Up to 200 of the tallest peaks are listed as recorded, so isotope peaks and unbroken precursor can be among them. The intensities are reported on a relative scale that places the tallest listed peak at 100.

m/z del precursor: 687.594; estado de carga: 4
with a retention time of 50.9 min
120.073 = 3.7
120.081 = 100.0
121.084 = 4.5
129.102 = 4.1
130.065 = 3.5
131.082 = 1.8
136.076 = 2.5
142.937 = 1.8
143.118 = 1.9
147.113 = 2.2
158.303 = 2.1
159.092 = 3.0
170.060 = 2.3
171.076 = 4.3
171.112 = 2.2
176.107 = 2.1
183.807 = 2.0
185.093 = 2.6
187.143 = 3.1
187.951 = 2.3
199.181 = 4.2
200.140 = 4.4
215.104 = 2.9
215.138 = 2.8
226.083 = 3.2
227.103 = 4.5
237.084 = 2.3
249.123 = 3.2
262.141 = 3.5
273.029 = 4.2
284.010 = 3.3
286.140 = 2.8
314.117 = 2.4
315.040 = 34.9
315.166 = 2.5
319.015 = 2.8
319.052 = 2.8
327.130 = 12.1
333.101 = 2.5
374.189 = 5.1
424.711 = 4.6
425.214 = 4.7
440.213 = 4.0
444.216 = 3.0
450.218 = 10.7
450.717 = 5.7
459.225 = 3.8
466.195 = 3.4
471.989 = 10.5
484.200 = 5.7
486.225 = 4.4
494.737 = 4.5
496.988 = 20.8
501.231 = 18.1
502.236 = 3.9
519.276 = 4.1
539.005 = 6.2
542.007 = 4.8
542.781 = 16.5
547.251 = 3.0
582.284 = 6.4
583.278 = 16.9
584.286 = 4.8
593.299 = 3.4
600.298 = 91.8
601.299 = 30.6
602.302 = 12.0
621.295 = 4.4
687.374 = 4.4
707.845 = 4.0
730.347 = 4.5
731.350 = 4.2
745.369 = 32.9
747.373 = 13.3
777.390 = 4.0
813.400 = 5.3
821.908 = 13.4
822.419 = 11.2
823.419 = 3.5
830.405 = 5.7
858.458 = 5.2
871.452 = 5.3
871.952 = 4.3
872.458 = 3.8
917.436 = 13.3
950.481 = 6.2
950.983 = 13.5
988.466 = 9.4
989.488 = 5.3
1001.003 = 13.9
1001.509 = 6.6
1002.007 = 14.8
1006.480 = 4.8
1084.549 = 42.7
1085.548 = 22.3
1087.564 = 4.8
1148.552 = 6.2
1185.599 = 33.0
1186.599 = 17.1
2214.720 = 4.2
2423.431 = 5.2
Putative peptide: PSTTNVFTSAVDQTITPELPEEKDK (high)
Mods: none
Molecular formula: C119H191N29O45
Theoretical neutral mass: 2746.3549 Da
Share of listed intensity explained: 71%
From protein: Odontogenic ameloblast-associated protein (ODAM, A1E959)
Order taken from the database: P1-S2, T4-N5, S9-A10, D12-I15, P17-E18, P20-E21, E22-K23
Identified fragments: 120.081 [immonium F]; 121.084 [immonium F 13C]; 129.102 [y1-H2O]; 143.118 [internal AV-CO]; 147.113 [y1]; 171.112 [internal AV]; 185.093 [b2]; 187.143 [internal TI-CO]; 215.104 [internal VD]; 215.138 [internal TI]; 227.103 [internal PE]; 249.123 [internal FT]; 262.141 [y2]; 286.140 [b3]; 315.166 [internal TNV]; 484.200 [b5-NH3]; 501.231 [b5]; 502.236 [b5 13C]; 519.276 [y4]; 542.781 [y9++]; 582.284 [b6-H2O]; 583.278 [b6-NH3]; 584.286 [b6-NH3 13C]; 593.299 [y10++]; 600.298 [b6]; 601.299 [b6 13C]; 602.302 [b6 13C2]; 730.347 [b7-NH3]; 731.350 [b7-NH3 13C]; 745.369 [y6]; 747.373 [b7]; 813.400 [y14-NH3++]; 821.908 [y14++]; 830.405 [b8-H2O]; 858.458 [y7]; 871.452 [y15++]; 871.952 [y15++ 13C]; 872.458 [y15++ 13C2]; 917.436 [b9-H2O]; 950.481 [y17++]; 950.983 [y17++ 13C]; 988.466 [b10-H2O]; 1001.003 [y18++]; 1001.509 [y18++ 13C]; 1002.007 [y18++ 13C2]; 1006.480 [b10]; 1084.549 [y9]; 1085.548 [y9 13C]; 1185.599 [y10]; 1186.599 [y10 13C]

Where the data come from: Species of origin: Homo sapiens. The proteins were cleaved with trypsin. Fragmentation was done with HCD.